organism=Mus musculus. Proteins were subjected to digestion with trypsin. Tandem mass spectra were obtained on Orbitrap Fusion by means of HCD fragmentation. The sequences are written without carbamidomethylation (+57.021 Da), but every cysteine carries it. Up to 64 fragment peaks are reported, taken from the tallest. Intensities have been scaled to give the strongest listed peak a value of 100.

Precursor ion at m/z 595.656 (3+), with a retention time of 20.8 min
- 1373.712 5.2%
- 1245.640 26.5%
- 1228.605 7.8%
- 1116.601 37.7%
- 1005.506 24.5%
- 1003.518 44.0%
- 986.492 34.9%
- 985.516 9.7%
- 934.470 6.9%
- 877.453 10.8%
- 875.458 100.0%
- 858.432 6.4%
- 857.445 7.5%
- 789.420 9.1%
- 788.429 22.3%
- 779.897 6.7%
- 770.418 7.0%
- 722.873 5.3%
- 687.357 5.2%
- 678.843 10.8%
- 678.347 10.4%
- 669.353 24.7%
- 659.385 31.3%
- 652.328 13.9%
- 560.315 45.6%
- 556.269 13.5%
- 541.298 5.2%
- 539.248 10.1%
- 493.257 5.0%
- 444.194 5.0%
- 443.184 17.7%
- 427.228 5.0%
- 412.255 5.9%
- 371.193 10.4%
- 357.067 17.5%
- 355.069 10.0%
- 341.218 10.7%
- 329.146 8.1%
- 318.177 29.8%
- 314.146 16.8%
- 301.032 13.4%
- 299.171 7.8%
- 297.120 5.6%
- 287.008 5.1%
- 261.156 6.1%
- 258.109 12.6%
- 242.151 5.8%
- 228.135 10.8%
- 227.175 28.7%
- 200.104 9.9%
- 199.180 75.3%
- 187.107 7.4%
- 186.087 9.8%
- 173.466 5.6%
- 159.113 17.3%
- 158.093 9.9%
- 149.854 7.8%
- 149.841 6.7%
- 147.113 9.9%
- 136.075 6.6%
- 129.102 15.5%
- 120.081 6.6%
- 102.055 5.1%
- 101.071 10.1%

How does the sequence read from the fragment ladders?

Precursor record: m/z 595.656 | charge 3+ | neutral mass 1783.946 Da.

Start at 19.018 (water plus a proton) and follow the y series from the C-terminus:
y1 147.113: +128.095 = K
y2 261.156: +114.043 = N
y3 318.177: +57.021 = G
y ion 560.315: +242.138 = maybe E + L/I, or K + N; order not shown
y ion 659.385: +99.070 = V
y ion 788.429: +129.044 = E
y ion 875.458: +87.029 = S
y ion 1003.518: +128.060 = Q
y ion 1116.601: +113.083 = L/I
y ion 1245.640: +129.039 = E
y ion 1373.712: +128.072 = Q
MH+ minus the last y ion: 411.24 = a gap (residues unknown)

b ions in order from the N-terminus, measured from a proton (1.007):
b2 227.175: +226.168 = a mass that would fit L/I + L/I
b3 341.218: +114.043 = N
b4 412.255: +71.037 = A
b6 669.353: +257.098 = maybe A + W, or C(+57.02) + P, or E + Q; order not shown

Result: (226.168 Da)NAQELQSEV(242.138 Da)GNK, incomplete where a mass is shown. L stands for leucine or isoleucine, which have the same mass.

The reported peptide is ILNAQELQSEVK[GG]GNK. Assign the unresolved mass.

226.168 = IL (calculated 226.168)
242.138 = K[GG] (calculated 242.138)
Calculated mass 1783.943 Da; observed 1783.946 Da.

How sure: confident
Matched peaks: 101.071 (Q immonium), 102.055 (E immonium), 129.102 (y1-H2O), 147.113 (y1), 158.093 (internal NA-CO), 186.087 (internal NA), 199.180 (a2), 200.104 (internal AQ), 227.175 (b2), 228.135 (internal LN), 242.151 (internal LQ), 258.109 (internal QE), 261.156 (y2), 299.171 (internal LNA), 314.146 (internal NAQ), 318.177 (y3), 329.146 (internal AQE), 341.218 (b3), 371.193 (internal QEL), 412.255 (b4), 427.228 (internal LNAQ), 493.257 (y8-H2O++), 560.315 (y4), 652.328 (b6-NH3), 659.385 (y5), 669.353 (b6), 678.347 (y11-H2O++), 678.843 (y11-NH3++), 687.357 (y11++), 722.873 (y12++), 770.418 (y6-H2O), 779.897 (y13++), 788.429 (y6), 857.445 (y7-H2O), 858.432 (y7-NH3), 875.458 (y7), 986.492 (y8-NH3), 1003.518 (y8), 1116.601 (y9), 1245.640 (y10), 1373.712 (y11)